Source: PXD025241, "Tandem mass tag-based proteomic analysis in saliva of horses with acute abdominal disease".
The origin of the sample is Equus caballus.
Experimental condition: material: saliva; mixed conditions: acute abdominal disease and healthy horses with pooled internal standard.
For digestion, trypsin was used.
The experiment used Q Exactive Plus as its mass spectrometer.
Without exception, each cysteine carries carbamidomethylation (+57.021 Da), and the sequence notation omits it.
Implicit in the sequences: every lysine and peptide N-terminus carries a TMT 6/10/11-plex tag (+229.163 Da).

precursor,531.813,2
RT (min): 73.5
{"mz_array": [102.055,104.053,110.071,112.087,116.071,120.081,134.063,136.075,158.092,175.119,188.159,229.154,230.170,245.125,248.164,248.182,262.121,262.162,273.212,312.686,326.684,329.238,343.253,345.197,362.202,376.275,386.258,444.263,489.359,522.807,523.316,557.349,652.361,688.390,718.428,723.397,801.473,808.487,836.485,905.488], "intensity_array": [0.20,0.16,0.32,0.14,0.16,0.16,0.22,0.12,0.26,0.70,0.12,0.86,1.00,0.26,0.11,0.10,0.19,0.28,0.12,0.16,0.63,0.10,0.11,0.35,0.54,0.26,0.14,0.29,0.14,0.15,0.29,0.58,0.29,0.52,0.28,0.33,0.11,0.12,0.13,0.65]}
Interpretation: DVLMISR
How sure: confident
Modified residues: only the fixed ones
Cleavages seen: 6 of 6
Observed mass: 1061.611 Da
Annotated peaks: {"immonium M": 104.053, "immonium R-NH3": 112.087, "y1-NH3": 158.092, "y1": 175.119, "whole tag": 230.170, "y2-NH3": 245.125, "b1": 345.197, "b2": 444.263, "precursor-H2O++": 522.807, "b3": 557.349, "b4": 688.390, "y6": 718.428, "b5": 801.473}